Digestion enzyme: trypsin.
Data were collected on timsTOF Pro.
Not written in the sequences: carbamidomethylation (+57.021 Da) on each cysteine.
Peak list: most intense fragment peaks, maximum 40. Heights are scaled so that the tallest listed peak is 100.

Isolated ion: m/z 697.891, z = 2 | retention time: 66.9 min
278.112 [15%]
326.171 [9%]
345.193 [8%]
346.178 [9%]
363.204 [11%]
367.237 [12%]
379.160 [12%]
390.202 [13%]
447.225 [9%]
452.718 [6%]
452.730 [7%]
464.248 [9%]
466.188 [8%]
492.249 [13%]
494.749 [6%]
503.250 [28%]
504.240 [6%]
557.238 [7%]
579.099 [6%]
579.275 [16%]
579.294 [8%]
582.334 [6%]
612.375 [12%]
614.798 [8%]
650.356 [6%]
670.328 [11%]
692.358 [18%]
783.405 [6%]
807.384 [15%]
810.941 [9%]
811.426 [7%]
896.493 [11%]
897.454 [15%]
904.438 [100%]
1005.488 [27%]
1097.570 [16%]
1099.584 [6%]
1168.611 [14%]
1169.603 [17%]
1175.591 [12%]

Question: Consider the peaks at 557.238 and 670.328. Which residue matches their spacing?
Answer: Peak-to-peak difference 113.090; matches leucine or isoleucine (L/I), residue mass 113.084.

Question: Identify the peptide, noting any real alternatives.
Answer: LIASINLICYSK
How sure: 0.99

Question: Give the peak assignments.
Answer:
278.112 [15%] n/a
326.171 [9%] n/a
345.193 [8%] n/a
346.178 [9%] n/a
363.204 [11%] n/a
367.237 [12%] b4-H2O
379.160 [12%] n/a
390.202 [13%] n/a
447.225 [9%] n/a
452.718 [6%] n/a
452.730 [7%] n/a
464.248 [9%] n/a
466.188 [8%] n/a
492.249 [13%] n/a
494.749 [6%] n/a
503.250 [28%] n/a
504.240 [6%] n/a
557.238 [7%] y4
579.099 [6%] n/a
579.275 [16%] n/a
579.294 [8%] n/a
582.334 [6%] n/a
612.375 [12%] b6
614.798 [8%] n/a
650.356 [6%] n/a
670.328 [11%] y5
692.358 [18%] n/a
783.405 [6%] y6
807.384 [15%] n/a
810.941 [9%] n/a
811.426 [7%] n/a
896.493 [11%] n/a
897.454 [15%] y7
904.438 [100%] n/a
1005.488 [27%] n/a
1097.570 [16%] y9
1099.584 [6%] n/a
1168.611 [14%] y10
1169.603 [17%] n/a
1175.591 [12%] n/a